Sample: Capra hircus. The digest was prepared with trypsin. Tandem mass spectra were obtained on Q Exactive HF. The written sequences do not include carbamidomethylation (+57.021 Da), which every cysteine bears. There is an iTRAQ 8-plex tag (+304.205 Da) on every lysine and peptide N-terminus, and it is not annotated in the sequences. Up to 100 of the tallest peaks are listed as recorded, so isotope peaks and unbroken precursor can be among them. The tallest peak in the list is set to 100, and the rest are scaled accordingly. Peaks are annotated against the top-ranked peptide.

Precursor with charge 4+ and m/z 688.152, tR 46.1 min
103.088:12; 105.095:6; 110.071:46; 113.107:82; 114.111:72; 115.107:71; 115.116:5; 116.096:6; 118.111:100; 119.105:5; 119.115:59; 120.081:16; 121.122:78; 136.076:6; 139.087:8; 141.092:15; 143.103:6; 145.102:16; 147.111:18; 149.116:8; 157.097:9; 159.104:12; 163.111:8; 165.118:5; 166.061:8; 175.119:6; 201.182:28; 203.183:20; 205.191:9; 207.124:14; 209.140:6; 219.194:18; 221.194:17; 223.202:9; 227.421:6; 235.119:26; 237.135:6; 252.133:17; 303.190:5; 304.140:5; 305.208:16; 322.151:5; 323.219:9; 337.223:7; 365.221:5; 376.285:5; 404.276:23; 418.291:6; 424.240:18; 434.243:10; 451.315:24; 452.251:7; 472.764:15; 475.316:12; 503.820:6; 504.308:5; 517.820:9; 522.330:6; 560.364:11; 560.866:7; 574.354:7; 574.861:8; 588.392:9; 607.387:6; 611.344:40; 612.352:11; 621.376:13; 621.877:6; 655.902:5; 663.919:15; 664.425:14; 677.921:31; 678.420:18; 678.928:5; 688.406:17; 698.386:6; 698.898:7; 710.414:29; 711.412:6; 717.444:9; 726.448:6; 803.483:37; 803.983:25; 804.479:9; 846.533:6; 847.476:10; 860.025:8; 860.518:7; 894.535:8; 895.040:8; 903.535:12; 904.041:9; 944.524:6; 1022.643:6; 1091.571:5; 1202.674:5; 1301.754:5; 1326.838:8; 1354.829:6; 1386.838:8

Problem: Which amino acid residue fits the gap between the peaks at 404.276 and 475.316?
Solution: A gap of 71.040 fits alanine (A), residue mass 71.037.

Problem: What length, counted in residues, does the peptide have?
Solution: It contains 20 residues.

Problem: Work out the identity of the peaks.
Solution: {"451.315": "y1 +K", "611.344": "y2 +C", "710.414": "y3 +V", "847.476": "y4 +H", "424.240": "y4++", "944.524": "y5 +P", "472.764": "y5++", "698.386": "y10++", "404.276": "b1 +V", "475.316": "b2 +A", "588.392": "b3 +L", "717.444": "b4 +E", "522.330": "b7++ +GLR", "621.376": "b9++ +PT", "1354.829": "b10 +I", "677.921": "b10++", "726.448": "b11++ +P", "803.483": "b13++ +PG", "860.025": "b14++ +I", "903.535": "b15++ +S", "894.535": "b15-H2O++", "376.285": "a1", "1326.838": "a10", "252.133": "internal PPG", "304.140": "internal SPH-H2O", "322.151": "internal SPH", "452.251": "internal PPGIS", "110.071": "immonium H", "113.107": "tag reporter", "114.111": "tag reporter", "115.107": "tag reporter", "115.116": "tag reporter", "118.111": "tag reporter", "119.105": "tag reporter", "119.115": "tag reporter", "121.122": "tag reporter", "612.352": "y2 isotope", "621.877": "b9++ isotope", "678.420": "b10++ isotope", "678.928": "b10++ 2nd isotope", "711.412": "y3 isotope", "803.983": "b13++ isotope", "804.479": "b13++ 2nd isotope", "895.040": "b15-H2O++ isotope", "904.041": "b15++ isotope"}

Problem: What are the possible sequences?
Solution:
- VALEGLRPTIPPGISPHVCK (very high)

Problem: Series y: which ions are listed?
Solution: y1, y2, y3, y4, y5 and y10.

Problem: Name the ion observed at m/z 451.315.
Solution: The peak at m/z 451.315 is y1: the last residue (K), charge 1+.

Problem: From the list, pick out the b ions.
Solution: b1, b2, b3, b4, b7, b9, b10, b11, b13, b14 and b15.